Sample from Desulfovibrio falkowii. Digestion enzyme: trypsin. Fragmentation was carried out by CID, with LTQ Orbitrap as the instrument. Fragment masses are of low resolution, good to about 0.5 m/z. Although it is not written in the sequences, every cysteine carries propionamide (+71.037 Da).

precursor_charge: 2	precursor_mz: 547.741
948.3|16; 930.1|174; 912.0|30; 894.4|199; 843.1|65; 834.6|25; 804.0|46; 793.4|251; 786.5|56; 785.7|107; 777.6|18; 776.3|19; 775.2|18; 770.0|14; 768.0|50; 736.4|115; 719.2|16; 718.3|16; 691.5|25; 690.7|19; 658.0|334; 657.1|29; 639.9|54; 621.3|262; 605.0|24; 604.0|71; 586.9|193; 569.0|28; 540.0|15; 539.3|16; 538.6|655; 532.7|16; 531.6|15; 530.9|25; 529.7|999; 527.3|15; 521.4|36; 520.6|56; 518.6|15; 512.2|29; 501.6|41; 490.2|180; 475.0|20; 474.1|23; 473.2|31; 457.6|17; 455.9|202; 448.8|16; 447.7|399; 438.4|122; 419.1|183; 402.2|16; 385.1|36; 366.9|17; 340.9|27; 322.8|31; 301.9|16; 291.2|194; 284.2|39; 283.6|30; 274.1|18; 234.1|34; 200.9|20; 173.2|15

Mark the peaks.
234.1 y2 +SK, 291.2 y3 +G, 419.1 y4 +Q, 490.2 y5 +A, 621.3 y6 +M, 736.4 y7 +D, 793.4 y8 +G, 894.4 y9 +T, 447.7 y9²⁺, 200.9 b2 +EA, 473.2 y5-NH3, 284.2 b3-H2O, 455.9 b5-H2O, 538.6 prec-H2O²⁺

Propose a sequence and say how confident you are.
* EATGDMAQGSK: almost certain, 99%

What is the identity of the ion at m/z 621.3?
The peak at m/z 621.3 is assigned to y6, which represents the last 6 residues (MAQGSK), charge 1+.

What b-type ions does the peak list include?
b2.